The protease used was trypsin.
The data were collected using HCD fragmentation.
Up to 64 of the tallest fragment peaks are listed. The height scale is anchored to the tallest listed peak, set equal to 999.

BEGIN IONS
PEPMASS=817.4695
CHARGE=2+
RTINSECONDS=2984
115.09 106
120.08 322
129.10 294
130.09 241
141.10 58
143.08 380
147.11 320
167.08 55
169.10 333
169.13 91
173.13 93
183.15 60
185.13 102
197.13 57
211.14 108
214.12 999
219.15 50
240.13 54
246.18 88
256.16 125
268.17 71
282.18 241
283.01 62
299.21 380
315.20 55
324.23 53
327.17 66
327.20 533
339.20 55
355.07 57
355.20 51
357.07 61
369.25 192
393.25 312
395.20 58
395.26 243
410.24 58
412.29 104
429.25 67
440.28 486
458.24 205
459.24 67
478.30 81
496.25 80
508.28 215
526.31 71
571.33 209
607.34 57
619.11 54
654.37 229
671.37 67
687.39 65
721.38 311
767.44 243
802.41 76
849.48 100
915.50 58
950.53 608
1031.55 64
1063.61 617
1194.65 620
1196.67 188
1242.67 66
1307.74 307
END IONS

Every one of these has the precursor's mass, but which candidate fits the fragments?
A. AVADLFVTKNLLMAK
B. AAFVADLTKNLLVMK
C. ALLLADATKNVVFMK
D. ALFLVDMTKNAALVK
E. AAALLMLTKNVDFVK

Final answer: E, AAALLMLTKNVDFVK. Match counts for b and y ions: 1 for A, 3 for B, 2 for C, 3 for D and 17 for E.

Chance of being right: 0.99
Assignments: 115.09 a2 | 120.08 imm F | 129.10 y1-H2O | 130.09 y1-NH3 | 143.08 b2 | 147.11 y1 | 185.13 int(AL) | 214.12 b3 | 246.18 y2 | 256.16 int(AAL) | 299.21 a4 | 327.20 b4 | 369.25 int(AALL) | 393.25 y3 | 412.29 a5 | 429.25 int(ALLM) | 440.28 b5 | 508.28 y4 | 571.33 b6 | 607.34 y5 | 654.37 y11^2 | 721.38 y6 | 767.44 b8-H2O | 849.48 y7 | 950.53 y8 | 1063.61 y9 | 1194.65 y10 | 1307.74 y11